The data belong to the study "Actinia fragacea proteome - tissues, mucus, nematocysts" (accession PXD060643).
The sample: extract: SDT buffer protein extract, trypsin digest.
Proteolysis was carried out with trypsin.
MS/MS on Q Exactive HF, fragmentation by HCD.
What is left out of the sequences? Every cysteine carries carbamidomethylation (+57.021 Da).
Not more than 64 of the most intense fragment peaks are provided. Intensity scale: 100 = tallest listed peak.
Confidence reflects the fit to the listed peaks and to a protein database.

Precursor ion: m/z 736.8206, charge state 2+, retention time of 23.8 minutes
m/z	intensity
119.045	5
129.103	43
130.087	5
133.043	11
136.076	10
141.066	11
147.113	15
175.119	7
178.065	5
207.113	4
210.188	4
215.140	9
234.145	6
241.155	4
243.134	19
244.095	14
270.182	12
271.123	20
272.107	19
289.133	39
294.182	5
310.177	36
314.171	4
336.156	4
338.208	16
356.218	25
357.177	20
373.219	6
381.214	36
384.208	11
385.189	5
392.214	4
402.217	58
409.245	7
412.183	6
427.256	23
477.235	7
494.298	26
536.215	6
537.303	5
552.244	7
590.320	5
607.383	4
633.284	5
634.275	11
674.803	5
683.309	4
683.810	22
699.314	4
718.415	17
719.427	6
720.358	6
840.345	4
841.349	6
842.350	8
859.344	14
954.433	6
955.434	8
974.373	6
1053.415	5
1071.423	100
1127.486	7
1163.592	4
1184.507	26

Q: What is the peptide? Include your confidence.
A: CKLPDCFCSGTK (near certain)

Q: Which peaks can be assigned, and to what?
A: 1071.423 = y9, 402.217 = b3, 129.103 = y1-H2O, 289.133 = b2, 1184.507 = y10, 271.123 = b2-H2O, 272.107 = b2-NH3, 147.113 = y1, 859.344 = y7, 384.208 = b3-H2O, 133.043 = a1, 552.244 = y5, 536.215 = y9 2+, 974.373 = y8, 1053.415 = y9-H2O, 385.189 = b3-NH3, 130.087 = y1-NH3, 699.314 = y6, 392.214 = y4

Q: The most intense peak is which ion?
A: m/z 1071.423 represents y9, namely the last 9 residues (PDCFCSGTK), charge 1+.

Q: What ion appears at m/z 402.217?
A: The m/z 402.217 peak is b3, meaning the first 3 residues (CKL), charge 1+.